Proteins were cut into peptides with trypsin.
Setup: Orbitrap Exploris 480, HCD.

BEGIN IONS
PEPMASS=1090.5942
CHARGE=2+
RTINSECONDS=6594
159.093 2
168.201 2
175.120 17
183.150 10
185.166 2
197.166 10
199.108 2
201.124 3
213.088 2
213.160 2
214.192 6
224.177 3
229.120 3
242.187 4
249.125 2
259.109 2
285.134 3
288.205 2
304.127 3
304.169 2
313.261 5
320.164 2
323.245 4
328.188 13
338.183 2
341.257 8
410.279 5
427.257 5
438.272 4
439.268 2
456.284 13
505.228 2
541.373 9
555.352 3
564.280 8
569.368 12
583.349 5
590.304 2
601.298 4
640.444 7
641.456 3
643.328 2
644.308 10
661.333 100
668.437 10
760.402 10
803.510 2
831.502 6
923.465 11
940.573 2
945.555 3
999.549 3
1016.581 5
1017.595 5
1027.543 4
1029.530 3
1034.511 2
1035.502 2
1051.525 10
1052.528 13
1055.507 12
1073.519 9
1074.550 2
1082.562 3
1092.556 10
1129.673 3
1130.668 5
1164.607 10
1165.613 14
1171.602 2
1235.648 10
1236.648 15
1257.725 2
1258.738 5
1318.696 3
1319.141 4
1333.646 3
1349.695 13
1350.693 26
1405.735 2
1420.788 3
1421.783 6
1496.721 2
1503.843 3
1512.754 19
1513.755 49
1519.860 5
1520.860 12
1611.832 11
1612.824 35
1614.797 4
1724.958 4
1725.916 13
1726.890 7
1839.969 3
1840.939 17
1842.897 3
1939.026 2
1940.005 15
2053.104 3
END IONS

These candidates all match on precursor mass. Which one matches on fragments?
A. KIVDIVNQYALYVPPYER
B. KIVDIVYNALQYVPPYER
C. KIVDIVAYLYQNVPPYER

B, KIVDIVYNALQYVPPYER. The b and y ion matches total 16 for A, 22 for B and 14 for C.

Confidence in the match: confident
Ion assignments: 661.333 [y5] | 1512.754 [y12] | 175.120 [y1] | 1236.648 [y10 M+1] | 1052.528 [y8 M+1] | 1349.695 [y11] | 456.284 [b4] | 328.188 [int IVD] | 569.368 [b5] | 1611.832 [y13] | 923.465 [y7] | 1051.525 [y8] | 668.437 [b6] | 644.308 [y5-NH3] | 760.402 [y6] | 1164.607 [y9] | 1235.648 [y10] | 541.373 [a5] | 341.257 [b3] | 564.280 [y4] | 640.444 [a6] | 214.192 [a2] | 831.502 [b7] | 427.257 [int VDIV] | 313.261 [a3] | 1519.860 [b13] | 1016.581 [b9] | 242.187 [b2] | 438.272 [b4-H2O] | 323.245 [b3-H2O] | 201.124 [int DI-CO] | 1129.673 [b10] | 229.120 [int DI] | 1420.788 [b12] | 224.177 [b2-H2O] | 999.549 [b9-NH3] | 1257.725 [b11] | 643.328 [y5-H2O] | 803.510 [a7] | 213.160 [int IV] | 185.166 [int IV-CO]